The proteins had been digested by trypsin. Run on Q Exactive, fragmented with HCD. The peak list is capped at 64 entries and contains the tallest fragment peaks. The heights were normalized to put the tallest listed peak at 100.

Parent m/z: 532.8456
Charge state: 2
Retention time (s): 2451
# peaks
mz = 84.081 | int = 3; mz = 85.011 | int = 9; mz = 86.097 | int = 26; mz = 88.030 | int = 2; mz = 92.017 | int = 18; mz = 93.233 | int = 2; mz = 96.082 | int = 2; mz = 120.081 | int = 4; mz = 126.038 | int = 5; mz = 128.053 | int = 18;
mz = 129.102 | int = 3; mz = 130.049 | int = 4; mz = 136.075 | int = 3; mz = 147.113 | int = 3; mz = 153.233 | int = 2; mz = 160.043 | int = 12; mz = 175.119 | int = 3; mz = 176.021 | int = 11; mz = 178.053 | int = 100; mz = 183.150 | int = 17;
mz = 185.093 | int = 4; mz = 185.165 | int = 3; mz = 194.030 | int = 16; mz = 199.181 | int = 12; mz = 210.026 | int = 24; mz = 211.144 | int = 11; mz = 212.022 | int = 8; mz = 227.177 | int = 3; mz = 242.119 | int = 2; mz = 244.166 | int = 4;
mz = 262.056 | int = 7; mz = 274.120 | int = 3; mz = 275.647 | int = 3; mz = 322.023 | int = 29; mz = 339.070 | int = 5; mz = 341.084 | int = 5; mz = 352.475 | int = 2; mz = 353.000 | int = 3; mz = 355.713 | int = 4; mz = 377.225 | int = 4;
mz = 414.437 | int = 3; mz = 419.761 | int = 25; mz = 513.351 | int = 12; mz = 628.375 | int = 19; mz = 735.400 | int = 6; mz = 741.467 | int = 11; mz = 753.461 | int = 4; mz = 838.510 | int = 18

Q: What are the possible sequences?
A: LLPLDLRPK (confidence 0.99)

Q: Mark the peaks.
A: 84.081 [imm(K-NH3)]; 86.097 [imm(L/I)]; 129.102 [y1-H2O]; 147.113 [y1]; 199.181 [a2]; 227.177 [b2]; 244.166 [y2]; 419.761 [y7(2+)]; 513.351 [y4]; 628.375 [y5]; 741.467 [y6]; 838.510 [y7]

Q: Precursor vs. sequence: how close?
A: That is an error of +1.2 ppm, since the calculated m/z is 532.8450.